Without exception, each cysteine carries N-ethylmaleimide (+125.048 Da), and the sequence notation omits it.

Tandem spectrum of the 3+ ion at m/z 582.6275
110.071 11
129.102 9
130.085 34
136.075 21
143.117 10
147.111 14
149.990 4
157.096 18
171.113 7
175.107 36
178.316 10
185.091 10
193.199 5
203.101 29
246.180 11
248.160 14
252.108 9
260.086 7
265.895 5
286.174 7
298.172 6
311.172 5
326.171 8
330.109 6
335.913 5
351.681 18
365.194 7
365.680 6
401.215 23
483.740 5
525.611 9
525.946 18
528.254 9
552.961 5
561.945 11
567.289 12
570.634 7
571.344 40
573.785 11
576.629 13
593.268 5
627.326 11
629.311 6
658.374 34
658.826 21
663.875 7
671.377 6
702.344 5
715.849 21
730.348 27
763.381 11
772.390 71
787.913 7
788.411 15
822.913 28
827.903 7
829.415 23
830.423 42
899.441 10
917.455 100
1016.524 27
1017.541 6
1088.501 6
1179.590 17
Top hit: TTLNHYVSGDSPDIVK (confident, 99%)
Modifications: none | Theoretical neutral mass: 1744.8632 Da | Error: -1.4 ppm | Cleavages seen: 12 of 15 | Termini: one end was not made by the enzyme | Order taken from the database: G9-D10, P12-I14
Peak labels:
m/z 110.071: Imm-H
m/z 129.102: y1-H2O
m/z 130.085: y1-NH3
m/z 136.075: Imm-Y
m/z 147.111: y1
m/z 175.107: a2
m/z 185.091: b2-H2O
m/z 203.101: b2
m/z 246.180: y2
m/z 252.108: NH internal
m/z 260.086: SGD internal
m/z 286.174: y5++
m/z 298.172: b3-H2O
m/z 326.171: PDI internal
m/z 365.194: LNH internal
m/z 365.680: b6++
m/z 528.254: LNHY internal
m/z 567.289: b5
m/z 571.344: y5
m/z 576.629: p-H2O+++
m/z 658.374: y6
m/z 658.826: y12++
m/z 715.849: y13++
m/z 730.348: b6
m/z 763.381: y14-H2O++
m/z 772.390: y14++
m/z 822.913: y15++
m/z 829.415: b7
m/z 830.423: y8
m/z 917.455: y9
m/z 1016.524: y10
m/z 1088.501: b10
m/z 1179.590: y11

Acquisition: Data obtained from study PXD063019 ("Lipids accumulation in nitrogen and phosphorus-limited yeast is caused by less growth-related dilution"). Species in the dataset: Yarrowia lipolytica and Rhodotorula toruloides. Sample conditions: strain: IFO0880; material: cells; method: label-free data-dependent acquisition, Orbitrap Fusion Lumos. Enzyme: trypsin. Peptides were fragmented with HCD.